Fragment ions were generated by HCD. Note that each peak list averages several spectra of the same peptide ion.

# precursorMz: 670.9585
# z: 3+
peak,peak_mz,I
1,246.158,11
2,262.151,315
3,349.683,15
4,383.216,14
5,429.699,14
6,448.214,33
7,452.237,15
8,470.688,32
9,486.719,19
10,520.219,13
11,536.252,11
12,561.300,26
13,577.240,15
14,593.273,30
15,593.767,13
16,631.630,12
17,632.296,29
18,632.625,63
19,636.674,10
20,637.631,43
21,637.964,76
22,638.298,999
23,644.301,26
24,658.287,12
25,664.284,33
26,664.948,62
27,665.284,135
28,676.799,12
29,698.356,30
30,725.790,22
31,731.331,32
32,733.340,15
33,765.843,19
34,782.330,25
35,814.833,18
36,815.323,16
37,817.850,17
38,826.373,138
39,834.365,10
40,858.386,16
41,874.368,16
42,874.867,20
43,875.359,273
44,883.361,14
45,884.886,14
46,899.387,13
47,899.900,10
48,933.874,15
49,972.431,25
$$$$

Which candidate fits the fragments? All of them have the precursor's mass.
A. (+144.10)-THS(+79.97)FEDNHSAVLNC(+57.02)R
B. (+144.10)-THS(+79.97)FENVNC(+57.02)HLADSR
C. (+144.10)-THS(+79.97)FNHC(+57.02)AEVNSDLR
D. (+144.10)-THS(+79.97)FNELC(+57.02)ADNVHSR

Choice B ((+144.10)-THS(+79.97)FENVNC(+57.02)HLADSR). Count of matched b and y ions: 6 for A, 23 for B, 6 for C and 9 for D.

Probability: 99%
Peak labels:
246.158 b1
262.151 y2
349.683 y6^2+
383.216 b2
429.699 y7^2+
448.214 y4
452.237 b3-H3PO4
470.688 b6^2+
486.719 y8^2+
520.219 b7^2+
536.252 y9^2+
561.300 y5
577.240 b8^2+
593.273 y10^2+
593.767 y10^2+ M+1
638.298 prec-H3PO4^3+
664.948 prec-H2O^3+
665.284 prec-NH3^3+
676.799 b10-H3PO4^2+
698.356 y6
725.790 b10^2+
731.331 y12^2+
733.340 b11-H3PO4^2+
765.843 y13-H3PO4^2+
782.330 b11^2+
814.833 y13^2+
815.323 y13^2+ M+1
817.850 b12^2+
826.373 b13-H3PO4^2+
834.365 y14-H3PO4^2+
858.386 y7
875.359 b13^2+
883.361 y14^2+
972.431 y8